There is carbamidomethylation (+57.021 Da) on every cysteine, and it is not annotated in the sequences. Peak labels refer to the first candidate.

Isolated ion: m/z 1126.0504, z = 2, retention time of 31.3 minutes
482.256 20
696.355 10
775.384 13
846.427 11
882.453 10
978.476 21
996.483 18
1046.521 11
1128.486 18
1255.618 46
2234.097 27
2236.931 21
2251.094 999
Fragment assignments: 775.38 [y7] | 846.43 [y8] | 1255.62 [y12] | 482.26 [b5] | 696.36 [b7] | 882.45 [b9] | 996.48 [b10] | 978.48 [b10-H2O] | 2251.09 [p]
Peptide candidates: {"DPGVIVDVSNPNPTAEEVEAAK": "probable"}
Modifications: none
Chemical formula: C96H155N25O37
Calculated mass: 2250.1016 Da
Error: -6.8 ppm
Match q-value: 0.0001
Neutral mass: 2250.086 Da
Order not shown by the fragments: D1-I5, V6-D7, V8-S9, P11-T14, E16-K22

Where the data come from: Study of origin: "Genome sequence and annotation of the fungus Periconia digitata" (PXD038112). Sample: Periconia digitata. Experimental condition: strain: Y3 (CNCM I-4278); material: mycelium. The enzyme used for digestion was trypsin. Instrument = timsTOF Pro.